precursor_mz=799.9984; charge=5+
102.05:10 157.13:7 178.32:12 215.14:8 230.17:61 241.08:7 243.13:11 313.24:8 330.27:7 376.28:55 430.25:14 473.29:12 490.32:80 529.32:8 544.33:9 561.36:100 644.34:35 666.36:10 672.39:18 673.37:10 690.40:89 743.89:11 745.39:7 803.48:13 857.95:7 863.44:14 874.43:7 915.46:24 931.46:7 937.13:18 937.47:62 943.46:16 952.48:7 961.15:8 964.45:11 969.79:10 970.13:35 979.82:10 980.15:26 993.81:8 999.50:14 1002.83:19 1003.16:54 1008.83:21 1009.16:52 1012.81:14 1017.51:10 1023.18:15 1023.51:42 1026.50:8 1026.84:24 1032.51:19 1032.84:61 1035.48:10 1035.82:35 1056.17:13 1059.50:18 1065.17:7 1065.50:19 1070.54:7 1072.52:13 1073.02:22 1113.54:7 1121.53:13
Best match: [TMT6plex]-AEVDTES[Phospho]GEK[TMT6plex]VEDQGEPRPSLDAGSAIEANK[TMT6plex]
How sure: 0.98
Mods: a TMT 6/10/11-plex tag on the N-terminus, phosphorylation on S7, a TMT 6/10/11-plex tag on K10 and a TMT 6/10/11-plex tag on K31
Calculated mass: 3994.9617 Da
Bond coverage: 12 of 30
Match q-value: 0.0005
Measured neutral mass: 3994.956 Da
Identified fragments: 102.05 is imm E | 215.14 is int IE-CO | 230.17 is whole tag | 243.13 is int IE | 376.28 is y(1)+ | 430.25 is b(2)+ | 473.29 is y(2)-NH3+ | 490.32 is y(2)+ | 529.32 is b(3)+ | 544.33 is y(3)-NH3+ | 561.36 is y(3)+ | 644.34 is b(4)+ | 666.36 is int PRPSLD | 672.39 is y(4)-H2O+ | 673.37 is y(4)-NH3+ | 690.40 is y(4)+ | 743.89 is b(10)-H3PO4++ | 745.39 is b(5)+ | 803.48 is y(5)+ | 857.95 is b(12)-H3PO4++ | 874.43 is b(6)+ | 915.46 is b(13)-H3PO4++ | 943.46 is b(7)-H3PO4+ | 964.45 is b(13)++ | 969.79 is b(22)+++ | 1065.17 is b(26)+++ | 1065.50 is b(26)+++ isotope | 1072.52 is b(16)-H3PO4++ | 1073.02 is b(16)-H3PO4++ isotope

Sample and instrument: The specimen is from Mus musculus. Digestion: trypsin. Run on Orbitrap Fusion Lumos.